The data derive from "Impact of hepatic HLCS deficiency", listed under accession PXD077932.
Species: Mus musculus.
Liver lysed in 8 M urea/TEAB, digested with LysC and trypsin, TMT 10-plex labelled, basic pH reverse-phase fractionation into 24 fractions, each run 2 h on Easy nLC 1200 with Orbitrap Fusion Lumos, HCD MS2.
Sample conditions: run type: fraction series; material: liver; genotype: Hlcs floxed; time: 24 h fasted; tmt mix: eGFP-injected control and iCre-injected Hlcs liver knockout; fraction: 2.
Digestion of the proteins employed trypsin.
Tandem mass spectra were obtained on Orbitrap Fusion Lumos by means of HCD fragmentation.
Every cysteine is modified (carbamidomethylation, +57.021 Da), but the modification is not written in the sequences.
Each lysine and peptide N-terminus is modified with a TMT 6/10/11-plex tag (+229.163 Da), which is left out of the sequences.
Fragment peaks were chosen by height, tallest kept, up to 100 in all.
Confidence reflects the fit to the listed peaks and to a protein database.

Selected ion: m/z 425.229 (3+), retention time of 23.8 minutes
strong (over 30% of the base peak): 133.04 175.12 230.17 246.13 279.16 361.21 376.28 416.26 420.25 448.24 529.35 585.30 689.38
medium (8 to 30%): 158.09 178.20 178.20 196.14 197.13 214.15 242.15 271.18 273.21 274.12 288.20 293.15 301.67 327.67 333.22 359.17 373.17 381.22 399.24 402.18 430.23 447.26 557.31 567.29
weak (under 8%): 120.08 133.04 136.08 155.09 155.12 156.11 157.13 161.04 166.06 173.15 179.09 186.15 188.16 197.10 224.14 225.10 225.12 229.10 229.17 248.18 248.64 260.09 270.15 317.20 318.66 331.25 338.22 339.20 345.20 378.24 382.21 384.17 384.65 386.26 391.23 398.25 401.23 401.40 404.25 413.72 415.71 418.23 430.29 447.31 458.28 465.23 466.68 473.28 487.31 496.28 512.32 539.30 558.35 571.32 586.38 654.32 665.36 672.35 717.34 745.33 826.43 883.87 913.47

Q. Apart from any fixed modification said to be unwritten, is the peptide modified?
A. No, none.

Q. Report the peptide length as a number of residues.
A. 8 residues long.

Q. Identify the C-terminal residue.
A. R = arginine.

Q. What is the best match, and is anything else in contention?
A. MSHCIQIR
How sure: 99%

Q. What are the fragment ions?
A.
- 175.12: y1
- 288.20: y2
- 416.26: y3
- 529.35: y4
- 689.38: y5
- 826.43: y6
- 413.72: y6(2+)
- 913.47: y7
- 361.21: b1
- 448.24: b2
- 585.30: b3
- 293.15: b3(2+)
- 745.33: b4
- 373.17: b4(2+)
- 158.09: y1-NH3
- 271.18: y2-NH3
- 398.25: y3-H2O
- 399.24: y3-NH3
- 512.32: y4-NH3
- 672.35: y5-NH3
- 430.23: b2-H2O
- 567.29: b3-H2O
- 333.22: a1
- 420.25: a2
- 557.31: a3
- 717.34: a4
- 197.10: int SH-CO
- 214.15: int IQ-CO
- 225.10: int SH
- 242.15: int IQ
- 246.13: int CI-CO
- 274.12: int CI
- 402.18: int CIQ
- 133.04: immonium C(cam)
- 230.17: cleaved tag

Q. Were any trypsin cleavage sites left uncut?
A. No missed cleavages.

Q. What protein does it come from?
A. Pregnancy zone protein (Pzp, Q61838), residues 830 to 837.